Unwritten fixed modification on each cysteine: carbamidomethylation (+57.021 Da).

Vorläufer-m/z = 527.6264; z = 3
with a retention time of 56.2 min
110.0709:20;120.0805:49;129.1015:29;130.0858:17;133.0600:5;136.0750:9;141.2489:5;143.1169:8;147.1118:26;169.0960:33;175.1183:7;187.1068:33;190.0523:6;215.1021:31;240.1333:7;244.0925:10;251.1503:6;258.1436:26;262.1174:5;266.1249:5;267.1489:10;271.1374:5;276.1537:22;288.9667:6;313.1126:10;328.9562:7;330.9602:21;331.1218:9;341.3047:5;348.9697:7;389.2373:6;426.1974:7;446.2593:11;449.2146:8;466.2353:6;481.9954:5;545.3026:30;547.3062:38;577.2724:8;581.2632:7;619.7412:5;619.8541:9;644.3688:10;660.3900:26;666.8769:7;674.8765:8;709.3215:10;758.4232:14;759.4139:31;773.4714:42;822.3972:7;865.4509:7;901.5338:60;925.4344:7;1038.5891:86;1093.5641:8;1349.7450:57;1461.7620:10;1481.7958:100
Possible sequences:
  VDQSLHQLLTGIEK (99%)
Mods: none | Chemical formula: C69H117N19O23 | Monoisotopic mass: 1579.8570 Da | Matched intensity: 65% | Bond coverage: 12 of 13 | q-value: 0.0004 | Protein: Phosphagen kinase C-terminal domain-containing protein (GSPATT00017123001, A0DI85) | Protein positions: 262-275 | Order taken from the database: S4-L5
Fragment ions:
mz,ion
147.1118,y1
276.1537,y2
389.2373,y3
446.2593,y4
547.3062,y5
660.3900,y6
773.4714,y7
901.5338,y8
1038.5891,y9
619.8541,y11++
1481.7958,y13
215.1021,b2
129.1015,y1-H2O
130.0858,y1-NH3
258.1436,y2-H2O
1349.7450,y12-NH3
674.8765,y12-H2O++
187.1068,a2
244.0925,int DQ
251.1503,int LH
266.1249,int HQ
313.1126,int DQS-H2O
331.1218,int DQS
466.2353,int QSLH
110.0709,H immonium

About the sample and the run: Sampled organism(s): Paramecium tetraurelia. Digestion of the proteins employed trypsin. Spectra were acquired on timsTOF Pro 2.